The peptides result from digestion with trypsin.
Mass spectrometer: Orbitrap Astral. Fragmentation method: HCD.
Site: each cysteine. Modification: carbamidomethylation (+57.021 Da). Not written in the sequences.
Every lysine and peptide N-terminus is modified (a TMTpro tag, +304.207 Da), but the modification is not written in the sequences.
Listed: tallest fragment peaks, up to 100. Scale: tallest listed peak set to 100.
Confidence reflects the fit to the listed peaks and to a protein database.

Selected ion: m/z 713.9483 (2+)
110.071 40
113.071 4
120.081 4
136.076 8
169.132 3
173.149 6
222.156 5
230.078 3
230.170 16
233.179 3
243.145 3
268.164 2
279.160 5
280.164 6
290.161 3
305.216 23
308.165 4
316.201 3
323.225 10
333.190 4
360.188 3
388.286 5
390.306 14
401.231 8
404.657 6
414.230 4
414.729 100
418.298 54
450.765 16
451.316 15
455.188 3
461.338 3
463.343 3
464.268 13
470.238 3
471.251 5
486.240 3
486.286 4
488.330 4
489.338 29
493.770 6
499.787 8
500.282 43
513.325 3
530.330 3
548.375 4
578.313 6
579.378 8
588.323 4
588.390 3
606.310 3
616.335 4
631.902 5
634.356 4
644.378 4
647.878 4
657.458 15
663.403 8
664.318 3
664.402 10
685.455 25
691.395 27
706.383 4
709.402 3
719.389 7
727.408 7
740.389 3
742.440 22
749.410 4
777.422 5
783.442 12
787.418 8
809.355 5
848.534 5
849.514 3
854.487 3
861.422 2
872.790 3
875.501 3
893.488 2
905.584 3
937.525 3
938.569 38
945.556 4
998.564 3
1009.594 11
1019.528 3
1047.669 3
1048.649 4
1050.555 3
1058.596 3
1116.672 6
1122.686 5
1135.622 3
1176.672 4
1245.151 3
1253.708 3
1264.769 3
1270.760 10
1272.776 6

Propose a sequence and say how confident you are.
LAPVYQK (prob. 0.90)

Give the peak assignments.
  451.316 y_1 +K
  579.378 y_2 +Q
  742.440 y_3 +Y
  938.569 y_5 +PV
  1009.594 y_6 +A
  418.298 b_1 +L
  489.338 b_2 +A
  685.455 b_4 +PV
  848.534 b_5 +Y
  390.306 a_1
  461.338 a_2
  657.458 a_4
  268.164 int(APV)
  360.188 int(PVY)
  136.076 imm Y
  305.216 whole tag

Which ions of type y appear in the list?
y1, y2, y3, y5 and y6.

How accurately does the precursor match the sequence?
Error in ppm: -1.4 (calculated m/z 713.9493).

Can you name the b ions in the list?
b1, b2, b4 and b5.

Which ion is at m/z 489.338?
It is b_2 at m/z 489.338: the first 2 residues (LA), charge 1+.